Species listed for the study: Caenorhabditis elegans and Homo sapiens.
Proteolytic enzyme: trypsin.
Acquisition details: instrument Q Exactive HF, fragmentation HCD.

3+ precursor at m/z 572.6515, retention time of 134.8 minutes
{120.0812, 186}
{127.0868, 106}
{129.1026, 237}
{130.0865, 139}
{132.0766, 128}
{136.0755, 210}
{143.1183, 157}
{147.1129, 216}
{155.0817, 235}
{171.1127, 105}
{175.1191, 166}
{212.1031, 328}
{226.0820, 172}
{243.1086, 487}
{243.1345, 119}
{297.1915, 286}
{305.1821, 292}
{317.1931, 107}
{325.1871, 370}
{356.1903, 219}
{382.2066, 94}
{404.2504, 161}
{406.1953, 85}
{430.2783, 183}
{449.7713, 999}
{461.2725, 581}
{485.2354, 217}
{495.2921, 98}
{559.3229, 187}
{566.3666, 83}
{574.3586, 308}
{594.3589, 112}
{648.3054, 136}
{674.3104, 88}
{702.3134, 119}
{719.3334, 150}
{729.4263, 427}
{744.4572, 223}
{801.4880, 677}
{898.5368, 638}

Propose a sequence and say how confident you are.
NQLEYAVPGGLIGVGTK (confidence 0.99)

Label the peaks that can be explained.
ion	m/z
y1	147.1129
y3	305.1821
y4	404.2504
y5	461.2725
y6	574.3586
y8	744.4572
y9	801.4880
y10	898.5368
y10++	449.7713
b2	243.1086
b3	356.1903
b4	485.2354
b5	648.3054
b6	719.3334
y1-H2O	129.1026
y1-NH3	130.0865
b2-NH3	226.0820
b6-NH3	702.3134
PG-CO internal	127.0868
AV-CO internal	143.1183
PG internal	155.0817
AV internal	171.1127
PGG internal	212.1031
LE internal	243.1345
AVPG internal	325.1871
LEY internal	406.1953
PGGLIG internal	495.2921
Imm-Y	136.0755

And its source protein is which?
protein-synthesizing GTPase (eif-2gamma, Q95XR0, Caenorhabditis elegans), residues 325 to 341.